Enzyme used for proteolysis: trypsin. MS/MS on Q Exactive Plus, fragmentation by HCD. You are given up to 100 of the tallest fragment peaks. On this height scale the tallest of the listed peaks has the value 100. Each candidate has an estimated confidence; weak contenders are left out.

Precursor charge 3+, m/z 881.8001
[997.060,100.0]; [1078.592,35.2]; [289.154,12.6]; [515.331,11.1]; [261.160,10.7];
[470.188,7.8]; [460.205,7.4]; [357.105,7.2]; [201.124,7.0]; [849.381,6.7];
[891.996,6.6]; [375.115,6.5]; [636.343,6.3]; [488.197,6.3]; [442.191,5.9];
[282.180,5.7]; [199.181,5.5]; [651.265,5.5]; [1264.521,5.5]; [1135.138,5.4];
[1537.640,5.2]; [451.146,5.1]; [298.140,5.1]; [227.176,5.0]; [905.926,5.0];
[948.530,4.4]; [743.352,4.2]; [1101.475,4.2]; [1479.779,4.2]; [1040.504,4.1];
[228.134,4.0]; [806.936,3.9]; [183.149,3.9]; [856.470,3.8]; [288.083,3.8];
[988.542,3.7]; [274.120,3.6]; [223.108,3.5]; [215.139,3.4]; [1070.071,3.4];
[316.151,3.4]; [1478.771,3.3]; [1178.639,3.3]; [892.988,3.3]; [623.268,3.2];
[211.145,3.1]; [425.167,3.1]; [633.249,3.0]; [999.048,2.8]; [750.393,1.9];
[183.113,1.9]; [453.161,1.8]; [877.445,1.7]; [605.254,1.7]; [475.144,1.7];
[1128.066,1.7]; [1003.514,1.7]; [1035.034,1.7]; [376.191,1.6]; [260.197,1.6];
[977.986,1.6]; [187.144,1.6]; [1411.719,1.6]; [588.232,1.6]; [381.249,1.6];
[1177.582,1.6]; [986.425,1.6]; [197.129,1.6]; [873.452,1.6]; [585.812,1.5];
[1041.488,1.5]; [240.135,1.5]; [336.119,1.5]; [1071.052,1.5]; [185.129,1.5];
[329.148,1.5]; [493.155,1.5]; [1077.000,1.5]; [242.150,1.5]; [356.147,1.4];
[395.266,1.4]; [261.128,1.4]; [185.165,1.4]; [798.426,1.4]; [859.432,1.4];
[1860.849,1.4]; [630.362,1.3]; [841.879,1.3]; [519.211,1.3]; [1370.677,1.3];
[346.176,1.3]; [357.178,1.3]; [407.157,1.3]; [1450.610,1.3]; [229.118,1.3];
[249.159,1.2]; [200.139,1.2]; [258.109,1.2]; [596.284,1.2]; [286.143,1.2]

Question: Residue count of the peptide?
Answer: Peptide length = 23 residues.

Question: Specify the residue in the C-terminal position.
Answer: That is arginine (R).

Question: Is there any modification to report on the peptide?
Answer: None.

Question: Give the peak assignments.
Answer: y4 515.331; y5 630.362; y7 873.452; y10++ 636.343; y12++ 750.393; y13++ 806.936; y14++ 856.470; y15++ 891.996; y16++ 948.530; y17++ 997.060; y18++ 1078.592; y19++ 1135.138; y20++ 1178.639; b3 288.083; b4 375.115; b5 488.197; b6 651.265; y13-NH3++ 798.426; y17-NH3++ 988.542; y18-NH3++ 1070.071; b4-H2O 357.105; b5-H2O 470.188; b6-H2O 633.249; b16-NH3++ 877.445; a5 460.205; a6 623.268; int(SL-H2O) 183.113; int(PI-CO) 183.149; int(IA) 185.129; int(LI-CO) 199.181; int(VQ-CO) 200.139; int(SL) 201.124; int(PI) 211.145; int(LI) 227.176; int(VQ) 228.134; int(ID) 229.118; int(QL) 242.150; int(PIA) 282.180; int(DSL-H2O) 298.140; int(DSL) 316.151; int(PIAV) 381.249

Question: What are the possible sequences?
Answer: GDDSLYPIAVLIDELRNEDVQLR
Reliability: near certain
Not ruled out: n/a

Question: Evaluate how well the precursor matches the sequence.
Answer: The computed m/z is 881.7923; the error is therefore +8.8 ppm.

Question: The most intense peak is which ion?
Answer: The ion y17++ gives the peak at m/z 997.060; it corresponds to the last 17 residues (PIAVLIDELRNEDVQLR), charge 2+.

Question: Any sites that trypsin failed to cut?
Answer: 1, C-terminal to R16.

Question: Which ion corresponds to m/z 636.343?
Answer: m/z 636.343 = y10++; the last 10 residues (ELRNEDVQLR), charge 2+.